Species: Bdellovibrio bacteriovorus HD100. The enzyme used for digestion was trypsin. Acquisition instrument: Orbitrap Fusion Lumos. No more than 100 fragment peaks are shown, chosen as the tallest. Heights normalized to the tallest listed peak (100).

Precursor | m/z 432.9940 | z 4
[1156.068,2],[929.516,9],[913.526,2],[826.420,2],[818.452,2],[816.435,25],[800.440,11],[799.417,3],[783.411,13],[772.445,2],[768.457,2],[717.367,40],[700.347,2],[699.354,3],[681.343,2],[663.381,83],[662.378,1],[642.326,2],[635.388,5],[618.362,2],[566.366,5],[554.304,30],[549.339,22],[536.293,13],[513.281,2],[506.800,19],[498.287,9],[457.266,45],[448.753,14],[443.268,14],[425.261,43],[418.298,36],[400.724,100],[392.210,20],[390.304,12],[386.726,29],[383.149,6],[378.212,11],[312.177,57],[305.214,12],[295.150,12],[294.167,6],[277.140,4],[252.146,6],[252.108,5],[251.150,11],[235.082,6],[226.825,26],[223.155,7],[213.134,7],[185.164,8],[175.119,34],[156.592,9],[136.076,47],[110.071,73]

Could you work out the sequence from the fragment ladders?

A neutral mass of 1727.947 Da follows from the precursor at m/z 432.9940 with charge 4+.

y series (read from the C-terminus; start 19.018, water plus a proton):
y1 175.119: +156.101 = R
y2 312.177: +137.058 = H
y3 425.261: +113.084 = L/I
y4 554.304: +129.043 = E
y5 717.367: +163.063 = Y
y6 816.435: +99.068 = V
y7 929.516: +113.081 = L/I
Intact peptide (MH+) less the final y ion: 799.44 = a stretch that the mass alone does not identify

b series | from N-terminus | start H+ (1.007):
b1 418.298: +417.291 = L/I with the terminal +304.21
b2 549.339: +131.041 = M
b3 663.381: +114.042 = N
b4 800.440: +137.059 = H
b5 913.526: +113.086 = L/I

The matched peptide reads [+304.2071]-IMNHLVYELHR and has a calculated mass of 1727.947 Da. These steps cannot tell L from I.

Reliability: 0.99
Annotated peaks:
immonium H: 110.071
immonium Y: 136.076
y2²⁺: 156.592
y1: 175.119
y3²⁺: 213.134
int. HL-CO: 223.155
int. HL: 251.150
int. NH: 252.108
y2-H2O: 294.167
y2-NH3: 295.150
intact tag: 305.214
y2: 312.177
int. MNH: 383.149
a1: 390.304
b4-NH3²⁺: 392.210
b4²⁺: 400.724
b1: 418.298
y3: 425.261
b5-NH3²⁺: 448.753
b5²⁺: 457.266
b6-NH3²⁺: 498.287
b6²⁺: 506.800
int. HLVY: 513.281
y4-H2O: 536.293
b2: 549.339
y4: 554.304
a3: 635.388
b3: 663.381
y5-H2O: 699.354
y5-NH3: 700.347
y5: 717.367
a4: 772.445
b4-NH3: 783.411
b4: 800.440
y6: 816.435
b5: 913.526
y7: 929.516